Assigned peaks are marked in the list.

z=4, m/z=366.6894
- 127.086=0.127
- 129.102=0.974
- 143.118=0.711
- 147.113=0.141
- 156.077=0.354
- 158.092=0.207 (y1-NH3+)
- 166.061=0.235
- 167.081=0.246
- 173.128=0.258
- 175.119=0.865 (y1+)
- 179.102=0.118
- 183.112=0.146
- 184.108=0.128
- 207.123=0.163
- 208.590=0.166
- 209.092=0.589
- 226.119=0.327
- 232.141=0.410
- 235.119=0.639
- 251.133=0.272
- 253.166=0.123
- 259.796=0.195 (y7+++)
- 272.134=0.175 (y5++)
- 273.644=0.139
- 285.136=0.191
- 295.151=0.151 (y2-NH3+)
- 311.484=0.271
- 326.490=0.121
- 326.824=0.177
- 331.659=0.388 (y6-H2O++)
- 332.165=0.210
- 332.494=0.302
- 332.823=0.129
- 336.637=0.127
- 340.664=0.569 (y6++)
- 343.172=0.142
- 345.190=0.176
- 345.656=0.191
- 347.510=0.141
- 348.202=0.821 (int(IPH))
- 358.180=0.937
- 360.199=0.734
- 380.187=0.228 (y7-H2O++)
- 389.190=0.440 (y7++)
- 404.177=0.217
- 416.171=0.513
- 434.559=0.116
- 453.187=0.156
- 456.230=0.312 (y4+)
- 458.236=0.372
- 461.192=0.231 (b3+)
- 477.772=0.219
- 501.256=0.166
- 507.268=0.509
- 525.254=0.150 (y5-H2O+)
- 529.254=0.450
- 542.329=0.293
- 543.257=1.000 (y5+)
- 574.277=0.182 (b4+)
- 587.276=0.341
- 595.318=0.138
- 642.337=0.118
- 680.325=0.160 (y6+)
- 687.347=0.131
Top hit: [Carbamidomethyl]-SC[Carbamidomethyl]RLIPHSGSHR
Reliability: moderate
Observed mass: 1462.728 Da

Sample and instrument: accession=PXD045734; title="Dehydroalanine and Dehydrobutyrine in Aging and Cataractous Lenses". The sample material stems from Homo sapiens. Conditions of this sample: material: lens fiber cells; extract: urea-insoluble fraction; lens region: inner nucleus. Enzyme used for proteolysis: trypsin. Acquired on Q Exactive with HCD.